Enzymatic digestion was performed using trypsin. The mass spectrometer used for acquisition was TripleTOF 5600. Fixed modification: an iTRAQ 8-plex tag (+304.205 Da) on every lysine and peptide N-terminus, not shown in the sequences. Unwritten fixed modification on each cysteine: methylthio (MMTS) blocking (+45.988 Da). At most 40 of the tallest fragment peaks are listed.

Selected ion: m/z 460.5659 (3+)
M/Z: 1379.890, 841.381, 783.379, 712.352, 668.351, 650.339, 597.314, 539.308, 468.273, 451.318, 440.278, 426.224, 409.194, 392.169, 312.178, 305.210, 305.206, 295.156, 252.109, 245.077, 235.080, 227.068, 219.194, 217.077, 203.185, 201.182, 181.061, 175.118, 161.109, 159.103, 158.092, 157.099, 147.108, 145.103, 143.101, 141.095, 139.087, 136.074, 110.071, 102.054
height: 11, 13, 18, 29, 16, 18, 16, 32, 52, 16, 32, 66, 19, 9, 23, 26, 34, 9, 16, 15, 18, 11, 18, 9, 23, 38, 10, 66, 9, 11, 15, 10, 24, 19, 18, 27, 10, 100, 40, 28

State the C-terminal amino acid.
Residue: arginine (R).

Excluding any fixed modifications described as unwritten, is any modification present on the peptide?
The answer is no.

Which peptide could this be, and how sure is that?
{"YEDEINHR": "99%"}

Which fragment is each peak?
mz,ion
136.07,imm Y
175.12,y1
426.22,y3
468.27,b1
110.07,imm H
539.31,y4
440.28,a1
712.35,b3
102.05,imm E
312.18,y2
409.19,y3-17
650.34,y5-18
783.38,y6
252.11,int NH
597.31,b2
668.35,y5
245.08,int ED
158.09,y1-17
841.38,b4
227.07,int ED-18
295.16,y2-17

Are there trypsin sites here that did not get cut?
Zero missed sites.

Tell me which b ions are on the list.
b1, b2, b3 and b4.

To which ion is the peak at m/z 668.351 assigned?
That's y5 at m/z 668.351, in other words the last 5 residues (EINHR), charge 1+.

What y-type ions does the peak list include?
y1, y2, y3, y4, y5 and y6.